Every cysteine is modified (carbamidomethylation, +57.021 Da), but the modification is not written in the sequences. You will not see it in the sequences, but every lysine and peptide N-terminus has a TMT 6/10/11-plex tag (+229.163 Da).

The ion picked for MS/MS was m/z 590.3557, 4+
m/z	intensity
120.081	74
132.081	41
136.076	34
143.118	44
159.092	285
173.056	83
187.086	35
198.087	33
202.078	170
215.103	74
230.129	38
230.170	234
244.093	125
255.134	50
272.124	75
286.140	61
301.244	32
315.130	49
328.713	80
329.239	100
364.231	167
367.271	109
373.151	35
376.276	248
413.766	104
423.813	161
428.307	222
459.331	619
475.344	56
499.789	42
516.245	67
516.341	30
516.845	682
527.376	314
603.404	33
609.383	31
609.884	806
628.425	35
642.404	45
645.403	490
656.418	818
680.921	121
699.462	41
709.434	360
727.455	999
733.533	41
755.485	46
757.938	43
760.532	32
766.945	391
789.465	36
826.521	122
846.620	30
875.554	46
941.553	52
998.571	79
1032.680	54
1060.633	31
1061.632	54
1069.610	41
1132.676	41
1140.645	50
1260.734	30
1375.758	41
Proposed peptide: VVVEAVN[Deamidated]GAAWDALKK
Estimated probability: 0.99
Modifications: deamidation on N7
Calculated monoisotopic mass: 2357.3927 Da
Error: +0.4 ppm
Intensity explained: 84%
Backbone bonds with an ion: 15 of 15
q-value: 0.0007
Precursor neutral mass: 2357.394 Da
Interpreted peaks:
120.081	74	unassigned
132.081	41	unassigned
136.076	34	unassigned
143.118	44	unassigned
159.092	285	immonium W
173.056	83	int N[Deamidated]G
187.086	35	unassigned
198.087	33	unassigned
202.078	170	unassigned
215.103	74	int VN[Deamidated]
230.129	38	unassigned
230.170	234	intact tag
244.093	125	int N[Deamidated]GA
255.134	50	unassigned
272.124	75	int VN[Deamidated]G
286.140	61	int AVN[Deamidated]
301.244	32	a1
315.130	49	int N[Deamidated]GAA
328.713	80	unassigned
329.239	100	b1
364.231	167	unassigned
367.271	109	y2++
373.151	35	int AWD
376.276	248	y1
413.766	104	unassigned
423.813	161	y3++
428.307	222	b2
459.331	619	y4++
475.344	56	unassigned
499.789	42	unassigned
516.245	67	unassigned
516.341	30	unassigned
516.845	682	y5++
527.376	314	b3
603.404	33	unassigned
609.383	31	unassigned
609.884	806	y6++
628.425	35	a4
642.404	45	unassigned
645.403	490	y7++
656.418	818	b4
680.921	121	y8++
699.462	41	a5
709.434	360	y9++
727.455	999	b5
733.533	41	y2
755.485	46	unassigned
757.938	43	y10-H2O++
760.532	32	unassigned
766.945	391	y10++
789.465	36	unassigned
826.521	122	b6
846.620	30	y3
875.554	46	unassigned
941.553	52	b7
998.571	79	b8
1032.680	54	y5
1060.633	31	unassigned
1061.632	54	unassigned
1069.610	41	b9
1132.676	41	unassigned
1140.645	50	b10
1260.734	30	unassigned
1375.758	41	unassigned

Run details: The sample was sourced from Chryseobacterium sp. P567. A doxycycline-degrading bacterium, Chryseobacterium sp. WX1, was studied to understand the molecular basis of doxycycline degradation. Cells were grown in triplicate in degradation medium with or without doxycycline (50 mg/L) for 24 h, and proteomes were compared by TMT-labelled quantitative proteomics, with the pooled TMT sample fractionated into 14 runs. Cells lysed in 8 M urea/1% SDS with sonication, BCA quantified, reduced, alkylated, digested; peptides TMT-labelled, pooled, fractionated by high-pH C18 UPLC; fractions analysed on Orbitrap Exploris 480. The sample: strain: WX1; material: cells; time: 24 h; medium: doxycycline degradation medium. Proteolysis: trypsin. Measured on Orbitrap Exploris 480 (HCD).